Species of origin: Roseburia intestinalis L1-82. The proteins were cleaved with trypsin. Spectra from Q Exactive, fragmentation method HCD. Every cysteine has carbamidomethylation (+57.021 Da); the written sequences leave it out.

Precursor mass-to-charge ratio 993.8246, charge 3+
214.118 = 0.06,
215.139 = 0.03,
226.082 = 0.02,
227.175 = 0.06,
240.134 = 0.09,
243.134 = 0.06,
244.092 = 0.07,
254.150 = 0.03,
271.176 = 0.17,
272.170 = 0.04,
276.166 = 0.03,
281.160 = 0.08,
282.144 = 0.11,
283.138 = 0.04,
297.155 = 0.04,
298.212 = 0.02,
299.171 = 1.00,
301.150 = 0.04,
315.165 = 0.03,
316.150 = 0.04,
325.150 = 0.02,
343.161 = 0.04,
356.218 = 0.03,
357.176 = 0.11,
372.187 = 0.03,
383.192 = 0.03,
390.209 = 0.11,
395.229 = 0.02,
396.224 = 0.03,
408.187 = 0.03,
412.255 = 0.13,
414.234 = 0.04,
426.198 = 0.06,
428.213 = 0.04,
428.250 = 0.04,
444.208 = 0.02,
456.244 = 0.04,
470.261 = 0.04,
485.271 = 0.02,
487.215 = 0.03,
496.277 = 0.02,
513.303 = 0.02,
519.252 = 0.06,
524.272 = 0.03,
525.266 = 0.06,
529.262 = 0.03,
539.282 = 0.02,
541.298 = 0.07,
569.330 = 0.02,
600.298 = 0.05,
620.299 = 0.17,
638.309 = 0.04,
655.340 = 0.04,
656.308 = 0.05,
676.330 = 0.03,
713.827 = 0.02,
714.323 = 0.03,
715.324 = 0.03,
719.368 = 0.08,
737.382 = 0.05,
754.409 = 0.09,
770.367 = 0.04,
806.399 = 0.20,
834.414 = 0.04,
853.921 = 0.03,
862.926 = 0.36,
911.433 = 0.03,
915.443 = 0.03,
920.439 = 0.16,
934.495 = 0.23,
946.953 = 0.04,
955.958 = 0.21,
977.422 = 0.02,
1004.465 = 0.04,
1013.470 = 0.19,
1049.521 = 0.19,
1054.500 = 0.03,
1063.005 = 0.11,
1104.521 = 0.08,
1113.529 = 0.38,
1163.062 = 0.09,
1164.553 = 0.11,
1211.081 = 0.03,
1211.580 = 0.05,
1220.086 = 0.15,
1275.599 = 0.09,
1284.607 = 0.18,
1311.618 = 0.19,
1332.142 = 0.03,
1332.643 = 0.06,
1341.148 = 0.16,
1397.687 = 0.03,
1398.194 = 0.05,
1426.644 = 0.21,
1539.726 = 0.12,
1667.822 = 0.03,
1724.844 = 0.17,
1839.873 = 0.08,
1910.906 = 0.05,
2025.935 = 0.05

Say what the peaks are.
b3 at 299.17; y20(2+) at 1113.53; y15(2+) at 862.93; y8 at 934.50; y12 at 1426.64; y17(2+) at 955.96; y7 at 806.40; y9 at 1049.52; y11 at 1311.62; y18(2+) at 1013.47; y23(2+) at 1284.61; a3 at 271.18; y5 at 620.30; y15 at 1724.84; y24(2+) at 1341.15; y16(2+) at 920.44; y22(2+) at 1220.09; b4 at 412.26; y13 at 1539.73; internal-LEN at 357.18; b3-17 at 282.14; y10 at 1164.55; y3 at 390.21; y19(2+) at 1063.01; y21(2+) at 1163.06; y23-18(2+) at 1275.60; b7 at 754.41; y16 at 1839.87; y6 at 719.37; b3-18 at 281.16; y20-18(2+) at 1104.52; b5 at 541.30; internal-EN at 244.09; internal-LL at 227.18; y9(2+) at 525.27; internal-LE at 243.13; y24-17(2+) at 1332.64; y4 at 519.25; internal-NV at 214.12; y22-17(2+) at 1211.58; y18 at 2025.94; y25(2+) iso1 at 1398.19; b7-17 at 737.38; y17 at 1910.91; y11(2+) at 656.31; internal-TVD at 316.15; internal-ENV at 343.16; internal-NVT-18 at 297.16; internal-LENV at 456.24; b6 at 655.34; y17-18(2+) at 946.95; y14(2+) at 834.41; y13(2+) at 770.37; y18-18(2+) at 1004.47; internal-NVTV at 414.23; b6-17 at 638.31; internal-N(+0.98)GK at 301.15; internal-LLEN at 470.26; internal-NVT at 315.17; y2 at 276.17; internal-LLE at 356.22; y19-17(2+) at 1054.50; y24-18(2+) at 1332.14; internal-LE-28 at 215.14; y14 at 1667.82; y22-18(2+) at 1211.08; y25(2+) at 1397.69; y12(2+) iso1 at 714.32; internal-AN(+0.98)GK at 372.19; y16-18(2+) at 911.43; b5-17 at 524.27; y15-18(2+) at 853.92; internal-EN-18 at 226.08; a5 at 513.30; y12(2+) at 713.83; internal-ALL at 298.21; b4-17 at 395.23; internal-ENVT at 444.21; internal-ENV-18 at 325.15

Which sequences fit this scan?
NALLENVTVDAN(+0.98)GKIDFDDKSVTENTR (confidence 99%)

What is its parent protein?
Phosphoenolpyruvate carboxykinase (ATP) (pckA, C7GDF5), residues 301 to 327.

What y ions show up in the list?
y2, y3, y4, y5, y6, y7, y8, y9, y10, y11, y12, y13, y14, y15, y16, y17, y18, y19, y20, y21, y22, y23, y24 and y25.